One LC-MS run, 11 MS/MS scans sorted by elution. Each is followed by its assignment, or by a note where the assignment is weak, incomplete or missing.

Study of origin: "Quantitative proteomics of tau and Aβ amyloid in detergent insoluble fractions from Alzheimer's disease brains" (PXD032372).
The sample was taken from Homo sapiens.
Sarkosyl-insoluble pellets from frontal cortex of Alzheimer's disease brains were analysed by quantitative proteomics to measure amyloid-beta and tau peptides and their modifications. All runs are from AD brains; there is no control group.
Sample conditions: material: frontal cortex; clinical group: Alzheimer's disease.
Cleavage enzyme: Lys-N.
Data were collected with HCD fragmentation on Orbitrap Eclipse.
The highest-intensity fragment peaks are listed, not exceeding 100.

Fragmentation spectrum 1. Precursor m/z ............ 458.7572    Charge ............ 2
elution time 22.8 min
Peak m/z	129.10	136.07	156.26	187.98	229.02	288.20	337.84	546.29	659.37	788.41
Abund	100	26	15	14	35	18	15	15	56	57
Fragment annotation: 288.20: y2 | 546.29: y4 | 659.37: y5 | 788.41: y6
Putative IDs:
1. KELEEIR [85%]
Explained intensity: 42% | Cleavages seen: 4 of 6 | Order taken from the database: I6-R7

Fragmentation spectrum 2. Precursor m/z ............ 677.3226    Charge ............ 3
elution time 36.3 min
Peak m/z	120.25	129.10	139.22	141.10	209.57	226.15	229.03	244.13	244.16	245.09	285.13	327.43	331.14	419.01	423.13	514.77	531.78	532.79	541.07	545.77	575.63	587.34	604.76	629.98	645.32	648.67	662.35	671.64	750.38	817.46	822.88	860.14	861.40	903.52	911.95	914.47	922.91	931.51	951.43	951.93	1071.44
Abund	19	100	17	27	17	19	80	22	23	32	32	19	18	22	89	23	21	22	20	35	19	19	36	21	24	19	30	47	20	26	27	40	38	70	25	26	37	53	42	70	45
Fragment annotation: no assignments
Putative IDs: none found

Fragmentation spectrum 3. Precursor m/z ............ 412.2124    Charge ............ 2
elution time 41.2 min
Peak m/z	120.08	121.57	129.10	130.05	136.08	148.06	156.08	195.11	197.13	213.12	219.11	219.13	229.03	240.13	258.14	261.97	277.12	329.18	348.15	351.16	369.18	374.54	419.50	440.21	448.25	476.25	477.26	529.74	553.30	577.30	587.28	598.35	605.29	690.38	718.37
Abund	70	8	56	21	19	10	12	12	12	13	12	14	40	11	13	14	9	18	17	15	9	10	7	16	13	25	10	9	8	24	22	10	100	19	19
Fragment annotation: 219.13: y2 | 258.14: b2 | 329.18: b3 | 476.25: b4 | 605.29: b5 | 718.37: b6 | 240.13: b2-H2O | 587.28: b5-H2O | 448.25: a4 | 577.30: a5 | 690.38: a6 | 219.11: int AF | 277.12: int FE | 348.15: int EAF | 120.08: immonium F
Putative IDs:
1. KEAFEIS [90%]
Explained intensity: 55% | Cleavages seen: 5 of 6 | Source protein: 14-3-3 protein eta (YWHAH, Q04917) | Order taken from the database: K1-E2

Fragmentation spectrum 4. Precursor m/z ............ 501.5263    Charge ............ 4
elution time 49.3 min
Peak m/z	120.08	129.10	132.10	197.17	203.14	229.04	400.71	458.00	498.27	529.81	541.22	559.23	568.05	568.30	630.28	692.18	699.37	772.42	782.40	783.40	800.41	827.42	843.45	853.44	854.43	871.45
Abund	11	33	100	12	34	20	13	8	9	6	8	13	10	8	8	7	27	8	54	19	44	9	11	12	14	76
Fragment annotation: 132.10: y1 | 800.41: y14(2+) | 400.71: y14(4+) | 129.10: b2(2+) | 772.42: b7 | 871.45: b15-NH3(2+) | 120.08: immonium F
Putative IDs:
1. KKFDPVGEILKMQDELL [75%]

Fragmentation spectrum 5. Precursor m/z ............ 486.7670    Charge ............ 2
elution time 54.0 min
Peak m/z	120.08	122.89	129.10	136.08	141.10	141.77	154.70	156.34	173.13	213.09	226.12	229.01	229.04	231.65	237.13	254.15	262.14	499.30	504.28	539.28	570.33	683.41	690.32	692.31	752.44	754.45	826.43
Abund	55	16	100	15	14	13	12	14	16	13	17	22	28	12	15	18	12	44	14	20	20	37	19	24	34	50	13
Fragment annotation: no assignments
Putative IDs: unidentified

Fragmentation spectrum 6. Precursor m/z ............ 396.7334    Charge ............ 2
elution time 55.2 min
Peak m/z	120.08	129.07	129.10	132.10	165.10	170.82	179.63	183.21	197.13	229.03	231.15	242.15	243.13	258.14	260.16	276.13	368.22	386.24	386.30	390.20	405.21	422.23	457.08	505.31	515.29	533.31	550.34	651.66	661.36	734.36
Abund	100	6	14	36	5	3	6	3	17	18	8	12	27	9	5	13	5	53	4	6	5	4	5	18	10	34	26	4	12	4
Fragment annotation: 132.10: y1 | 260.16: y2 | 386.24: b4 | 533.31: b5 | 661.36: b6 | 242.15: y2-H2O | 243.13: y2-NH3 | 390.20: y3-NH3 | 368.22: b4-H2O | 515.29: b5-H2O | 505.31: a5 | 258.14: int TGV | 276.13: int FQ | 405.21: int TGVF | 120.08: immonium F
Putative IDs:
1. KTGVFQL [50%]

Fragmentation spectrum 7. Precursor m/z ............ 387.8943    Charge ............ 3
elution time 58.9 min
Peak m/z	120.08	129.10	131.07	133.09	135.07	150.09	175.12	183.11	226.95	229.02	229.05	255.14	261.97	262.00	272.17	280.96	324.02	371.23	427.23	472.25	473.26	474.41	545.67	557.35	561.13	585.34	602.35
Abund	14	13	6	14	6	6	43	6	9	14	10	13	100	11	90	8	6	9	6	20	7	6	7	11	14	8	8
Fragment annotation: no assignments
Putative IDs: no peptide assigned

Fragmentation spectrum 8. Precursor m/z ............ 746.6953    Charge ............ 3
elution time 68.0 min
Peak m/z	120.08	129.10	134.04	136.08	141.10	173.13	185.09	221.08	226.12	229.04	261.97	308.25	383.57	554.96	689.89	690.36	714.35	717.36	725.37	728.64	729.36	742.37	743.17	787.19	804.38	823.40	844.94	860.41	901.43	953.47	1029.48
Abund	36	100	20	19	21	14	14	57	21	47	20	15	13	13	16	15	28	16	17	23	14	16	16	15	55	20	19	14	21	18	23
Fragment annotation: 134.04: y1 | 221.08: y2 | 804.38: b8 | 901.43: b9 | 1029.48: b10 | 226.12: b2-H2O | 120.08: immonium F
Putative IDs:
1. KDVEGSTSPQIGDKVEFSISD [90%]
Explained intensity: 31% | Cleavages seen: 5 of 20 | Source protein: Cold shock domain-containing protein E1 (CSDE1, O75534) | Order taken from the database: K1-S8, I11-I19

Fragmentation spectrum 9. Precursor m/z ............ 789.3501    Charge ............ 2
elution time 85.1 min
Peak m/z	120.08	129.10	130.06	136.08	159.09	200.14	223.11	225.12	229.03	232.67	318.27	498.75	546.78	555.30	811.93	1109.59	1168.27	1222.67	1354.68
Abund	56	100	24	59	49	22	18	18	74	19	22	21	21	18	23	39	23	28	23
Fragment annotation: no assignments
Putative IDs: unidentified

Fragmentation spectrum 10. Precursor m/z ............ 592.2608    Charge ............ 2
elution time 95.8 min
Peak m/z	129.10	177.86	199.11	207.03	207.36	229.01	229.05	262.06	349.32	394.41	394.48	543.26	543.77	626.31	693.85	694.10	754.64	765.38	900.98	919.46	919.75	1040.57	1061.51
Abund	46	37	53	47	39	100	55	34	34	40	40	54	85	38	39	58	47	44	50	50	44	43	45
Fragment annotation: no assignments
Putative IDs: unknown

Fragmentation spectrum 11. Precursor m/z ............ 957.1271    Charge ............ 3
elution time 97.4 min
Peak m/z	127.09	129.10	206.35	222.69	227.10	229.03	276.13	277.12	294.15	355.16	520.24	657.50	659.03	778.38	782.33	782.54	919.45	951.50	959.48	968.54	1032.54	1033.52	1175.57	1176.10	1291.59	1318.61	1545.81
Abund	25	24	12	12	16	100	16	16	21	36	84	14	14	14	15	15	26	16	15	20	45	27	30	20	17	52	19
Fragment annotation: 294.15: y2 | 520.24: y4 | 919.45: b8 | 1032.54: b9 | 1175.57: b20(2+) | 276.13: y2-H2O | 277.12: y2-NH3 | 1318.61: y22-H2O(2+) | 968.54: b9-CH4SO | 355.16: int PEQ
Putative IDs:
1. KSSEM[+15.9949]NILIPQDGDYREFPIPEQF [60%]